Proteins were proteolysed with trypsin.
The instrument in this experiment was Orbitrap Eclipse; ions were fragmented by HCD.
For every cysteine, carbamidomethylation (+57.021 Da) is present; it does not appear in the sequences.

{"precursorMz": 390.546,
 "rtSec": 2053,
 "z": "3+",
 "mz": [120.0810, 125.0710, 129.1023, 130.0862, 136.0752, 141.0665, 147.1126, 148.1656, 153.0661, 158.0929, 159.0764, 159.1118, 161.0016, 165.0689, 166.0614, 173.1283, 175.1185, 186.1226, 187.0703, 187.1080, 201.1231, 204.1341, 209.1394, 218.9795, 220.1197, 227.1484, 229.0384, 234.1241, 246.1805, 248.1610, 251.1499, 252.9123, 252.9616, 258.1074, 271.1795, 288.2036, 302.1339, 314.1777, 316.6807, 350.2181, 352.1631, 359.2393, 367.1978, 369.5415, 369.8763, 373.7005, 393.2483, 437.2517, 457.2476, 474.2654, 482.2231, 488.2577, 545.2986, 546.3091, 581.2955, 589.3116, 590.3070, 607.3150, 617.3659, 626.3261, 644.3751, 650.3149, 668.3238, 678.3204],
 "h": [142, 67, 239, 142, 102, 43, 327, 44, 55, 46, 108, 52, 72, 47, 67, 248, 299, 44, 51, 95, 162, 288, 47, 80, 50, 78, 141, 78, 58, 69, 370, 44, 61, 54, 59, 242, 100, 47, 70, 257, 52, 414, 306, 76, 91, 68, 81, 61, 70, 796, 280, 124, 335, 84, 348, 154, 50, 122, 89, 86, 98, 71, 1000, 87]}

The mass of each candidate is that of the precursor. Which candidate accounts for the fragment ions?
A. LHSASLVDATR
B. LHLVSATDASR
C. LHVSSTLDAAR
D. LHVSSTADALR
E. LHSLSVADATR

D

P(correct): 0.99
Peaks accounted for: y4 (474.2654), y3 (359.2393), b2 (251.1499), y5 (545.2986), y7(2+) (367.1978), y1 (175.1185), b3 (350.2181), y2 (288.2036), b6-18 (607.3150), b4 (437.2517), y2-17 (271.1795), internal-ADA (258.1074), y1-17 (158.0929)